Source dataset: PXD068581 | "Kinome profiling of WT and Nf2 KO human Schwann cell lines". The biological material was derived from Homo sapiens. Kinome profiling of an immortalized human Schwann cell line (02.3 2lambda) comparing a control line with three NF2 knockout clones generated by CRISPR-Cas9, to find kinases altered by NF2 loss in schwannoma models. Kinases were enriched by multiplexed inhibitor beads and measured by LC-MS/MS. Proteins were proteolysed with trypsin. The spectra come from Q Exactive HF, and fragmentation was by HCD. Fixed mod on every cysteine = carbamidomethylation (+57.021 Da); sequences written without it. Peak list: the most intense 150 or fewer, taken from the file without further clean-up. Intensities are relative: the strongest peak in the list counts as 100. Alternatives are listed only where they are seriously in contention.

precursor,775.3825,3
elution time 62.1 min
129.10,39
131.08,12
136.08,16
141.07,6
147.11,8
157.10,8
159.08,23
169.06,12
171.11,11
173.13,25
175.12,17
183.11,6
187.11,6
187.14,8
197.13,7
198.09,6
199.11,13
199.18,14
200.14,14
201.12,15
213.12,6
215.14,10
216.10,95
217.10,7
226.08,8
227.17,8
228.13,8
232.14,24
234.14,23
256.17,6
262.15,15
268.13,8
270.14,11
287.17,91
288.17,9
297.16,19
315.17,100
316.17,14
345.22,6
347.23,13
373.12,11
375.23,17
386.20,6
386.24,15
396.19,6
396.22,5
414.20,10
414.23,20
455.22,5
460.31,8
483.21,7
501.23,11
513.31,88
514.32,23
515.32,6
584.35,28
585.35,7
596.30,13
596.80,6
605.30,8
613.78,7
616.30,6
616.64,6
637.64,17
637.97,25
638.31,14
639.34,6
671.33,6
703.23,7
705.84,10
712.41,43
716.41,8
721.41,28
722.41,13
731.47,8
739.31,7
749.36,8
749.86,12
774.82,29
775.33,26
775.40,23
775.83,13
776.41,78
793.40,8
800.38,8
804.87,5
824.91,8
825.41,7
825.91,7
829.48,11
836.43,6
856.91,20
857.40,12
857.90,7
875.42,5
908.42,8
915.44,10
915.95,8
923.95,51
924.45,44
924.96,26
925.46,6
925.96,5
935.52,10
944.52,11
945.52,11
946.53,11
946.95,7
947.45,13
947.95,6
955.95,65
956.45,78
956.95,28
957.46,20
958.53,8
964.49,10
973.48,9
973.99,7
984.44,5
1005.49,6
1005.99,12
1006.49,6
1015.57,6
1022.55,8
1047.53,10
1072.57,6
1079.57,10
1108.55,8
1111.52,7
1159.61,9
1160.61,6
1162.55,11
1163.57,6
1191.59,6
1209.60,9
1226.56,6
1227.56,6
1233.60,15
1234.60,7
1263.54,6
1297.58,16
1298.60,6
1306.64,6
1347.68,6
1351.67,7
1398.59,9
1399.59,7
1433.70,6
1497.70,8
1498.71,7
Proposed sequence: SAGVVPTSQSLADM(ox)QDHAPAIGR (confidence 0.99)
Molecular formula: C96H158N30O35S
Calculated mass: 2323.1227 Da
Share of listed intensity explained: 63%
Backbone bonds with an ion: 18 of 22
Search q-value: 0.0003
Species: Homo sapiens
Ions assigned:
y1: 175.12
y2: 232.14
y3: 345.22
y5: 513.31
y6: 584.35
y7: 721.41
y8: 836.43
y9: 964.49
y10: 1111.52
y11: 1226.56
y11^2+: 613.78
y12: 1297.58
y13^2+: 705.84
y14: 1497.70
y14^2+: 749.36
y16^2+: 856.91
y18^2+: 955.95
y19^2+: 1005.49
b2: 159.08
b3: 216.10
b4: 315.17
b5: 414.23
y10-CH4SO: 1047.53
y11-CH4SO: 1162.55
y12-CH4SO: 1233.60
y14-CH4SO: 1433.70
y15-NH3^2+: 804.87
y16-CH4SO^2+: 824.91
y18-CH4SO^2+: 923.95
y18-H2O^2+: 946.95
y18-NH3^2+: 947.45
y19-CH4SO^2+: 973.48
b2-H2O: 141.07
b3-H2O: 198.09
b4-H2O: 297.16
b5-H2O: 396.22
a2: 131.08
a4: 287.17
a5: 386.24
int. GV-CO: 129.10
int. GV: 157.10
int. IG: 171.11
int. SL-CO: 173.13
int. SL-H2O: 183.11
int. VP: 197.13
int. PT: 199.11
int. SL: 201.12
int. AGV: 228.13
int. GVV: 256.17
int. PTSQ: 414.20
int. PTSQS: 501.23
b3 13C: 217.10
a4 13C: 288.17
b4 13C: 316.17
y5 13C: 514.32
y5 13C2: 515.32
y6 13C: 585.35
y7 13C: 722.41
y14^2+ 13C: 749.86
y16-CH4SO^2+ 13C: 825.41
y16^2+ 13C: 857.40
y16^2+ 13C2: 857.90
y18-CH4SO^2+ 13C: 924.45
y18-CH4SO^2+ 13C2: 924.96
y18-CH4SO^2+ 13C3: 925.46
y18-NH3^2+ 13C: 947.95
y18^2+ 13C: 956.45
y18^2+ 13C2: 956.95
y18^2+ 13C3: 957.46
y19-CH4SO^2+ 13C: 973.99
y19^2+ 13C: 1005.99
y11 13C: 1227.56
y12-CH4SO 13C: 1234.60
y14 13C: 1498.71